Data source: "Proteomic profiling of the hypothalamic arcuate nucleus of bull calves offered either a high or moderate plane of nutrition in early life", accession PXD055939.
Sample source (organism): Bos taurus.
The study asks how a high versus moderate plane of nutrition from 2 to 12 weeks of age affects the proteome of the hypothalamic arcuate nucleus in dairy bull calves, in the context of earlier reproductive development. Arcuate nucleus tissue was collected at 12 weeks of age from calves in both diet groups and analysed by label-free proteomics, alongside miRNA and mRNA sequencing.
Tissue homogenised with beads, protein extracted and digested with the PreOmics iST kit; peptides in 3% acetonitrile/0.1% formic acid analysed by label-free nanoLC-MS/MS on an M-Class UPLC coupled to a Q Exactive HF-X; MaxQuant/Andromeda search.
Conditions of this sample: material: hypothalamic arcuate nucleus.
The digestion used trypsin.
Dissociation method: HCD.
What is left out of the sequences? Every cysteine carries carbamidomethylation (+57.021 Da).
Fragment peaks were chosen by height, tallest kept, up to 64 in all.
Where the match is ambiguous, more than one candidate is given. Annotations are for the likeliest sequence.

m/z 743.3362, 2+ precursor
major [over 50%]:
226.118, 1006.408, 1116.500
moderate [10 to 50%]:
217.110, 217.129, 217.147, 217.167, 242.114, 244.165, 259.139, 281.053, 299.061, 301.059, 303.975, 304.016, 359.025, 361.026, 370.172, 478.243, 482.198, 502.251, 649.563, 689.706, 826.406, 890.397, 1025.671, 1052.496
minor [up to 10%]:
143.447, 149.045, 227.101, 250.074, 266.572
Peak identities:
* 242.114 = b3
* 370.172 = b4
* 478.243 = y4
* 826.406 = y8-CH4SO
* 890.397 = y8
* 1052.496 = y10-CH4SO
* 1116.500 = y10
Rank 1: SGPQPEPEADGVM(ox)R, 90%
Modified residues: oxidation on M13
Elemental formula: C60H96N18O24S
Calculated monoisotopic mass: 1484.6566 Da
Error: +0.9 ppm
Share of listed intensity explained: 32%
Backbone bonds with an ion: 4 of 13
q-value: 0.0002
Protein: Riboflavin kinase (RFK, F6R223)
Position in protein: 174-187
Precursor neutral mass: 1484.658 Da
Residues the ladder does not order: S1-P3, P5-E6, P7-D10, G11-R14